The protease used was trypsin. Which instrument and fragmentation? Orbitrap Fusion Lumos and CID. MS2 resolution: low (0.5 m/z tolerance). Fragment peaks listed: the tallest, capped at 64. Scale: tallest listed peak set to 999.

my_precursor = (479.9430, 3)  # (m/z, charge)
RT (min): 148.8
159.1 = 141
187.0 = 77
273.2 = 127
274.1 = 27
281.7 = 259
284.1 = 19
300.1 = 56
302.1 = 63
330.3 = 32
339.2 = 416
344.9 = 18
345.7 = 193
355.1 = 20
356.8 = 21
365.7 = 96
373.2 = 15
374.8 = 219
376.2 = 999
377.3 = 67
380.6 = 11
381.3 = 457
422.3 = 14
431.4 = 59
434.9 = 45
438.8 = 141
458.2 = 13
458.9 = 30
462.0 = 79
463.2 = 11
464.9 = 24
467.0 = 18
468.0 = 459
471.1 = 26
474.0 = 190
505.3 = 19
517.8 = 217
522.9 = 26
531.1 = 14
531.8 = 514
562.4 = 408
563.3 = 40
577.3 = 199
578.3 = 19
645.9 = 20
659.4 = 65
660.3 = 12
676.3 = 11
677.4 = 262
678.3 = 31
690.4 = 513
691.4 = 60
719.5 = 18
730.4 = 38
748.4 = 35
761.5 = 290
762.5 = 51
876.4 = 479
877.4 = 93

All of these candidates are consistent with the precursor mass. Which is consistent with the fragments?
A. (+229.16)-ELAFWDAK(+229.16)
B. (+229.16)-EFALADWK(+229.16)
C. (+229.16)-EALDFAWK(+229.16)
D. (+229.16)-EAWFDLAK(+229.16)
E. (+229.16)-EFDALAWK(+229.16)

B
In terms of matched b and y ions, the counts are 7 for A, 13 for B, 4 for C, 1 for D and 5 for E.

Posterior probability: 98%
Assigned peaks: 376.2: y1+ +K(+229.16) | 562.4: y2+ +W | 281.7: y2++ | 677.4: y3+ +D | 339.2: y3++ | 748.4: y4+ +A | 374.8: y4++ | 431.4: y5++ +L | 577.3: b3+ +(+229.16)-EFA | 690.4: b4+ +L | 345.7: b4++ | 761.5: b5+ +A | 381.3: b5++ | 876.4: b6+ +D | 438.8: b6++ | 531.8: b7++ +W | 659.4: y3-H2O+ | 730.4: y4-H2O+ | 365.7: y4-H2O++ | 522.9: b7-H2O++ | 474.0: precursor-H2O+++ | 159.1: imm(W) | 377.3: y1+ iso1 | 563.3: y2+ iso1 | 578.3: b3+ iso1 | 660.3: y3-H2O+ iso1 | 678.3: y3+ iso1 | 691.4: b4+ iso1 | 762.5: b5+ iso1 | 877.4: b6+ iso1